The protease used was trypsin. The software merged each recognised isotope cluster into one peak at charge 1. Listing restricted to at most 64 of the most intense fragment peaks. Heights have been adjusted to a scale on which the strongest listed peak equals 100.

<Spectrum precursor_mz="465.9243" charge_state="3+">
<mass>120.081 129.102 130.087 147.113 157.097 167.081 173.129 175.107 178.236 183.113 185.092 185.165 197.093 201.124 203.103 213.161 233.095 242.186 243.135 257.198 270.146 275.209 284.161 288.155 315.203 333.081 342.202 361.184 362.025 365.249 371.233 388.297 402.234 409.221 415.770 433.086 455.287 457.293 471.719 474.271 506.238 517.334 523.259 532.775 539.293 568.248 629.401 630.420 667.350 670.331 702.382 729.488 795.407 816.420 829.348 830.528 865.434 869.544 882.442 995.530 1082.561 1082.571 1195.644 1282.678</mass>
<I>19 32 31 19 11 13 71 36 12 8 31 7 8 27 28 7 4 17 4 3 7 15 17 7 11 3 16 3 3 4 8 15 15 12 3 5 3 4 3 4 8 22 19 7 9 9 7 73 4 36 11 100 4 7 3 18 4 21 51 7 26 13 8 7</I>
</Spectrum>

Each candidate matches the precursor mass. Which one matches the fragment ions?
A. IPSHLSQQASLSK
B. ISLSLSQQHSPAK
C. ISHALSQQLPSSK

Choice B (ISLSLSQQHSPAK).

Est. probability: 99%
Fragment assignments:
m/z 147.113: y1
m/z 315.203: y3
m/z 402.234: y4
m/z 539.293: y5
m/z 667.350: y6
m/z 795.407: y7
m/z 882.442: y8
m/z 995.530: y9
m/z 1082.561: y10
m/z 1195.644: y11
m/z 1282.678: y12
m/z 201.124: b2
m/z 129.102: y1-H2O
m/z 130.087: y1-NH3
m/z 183.113: b2-H2O
m/z 532.775: b10-NH3(2+)
m/z 173.129: a2
m/z 270.146: internal SLS-H2O
m/z 288.155: internal SLS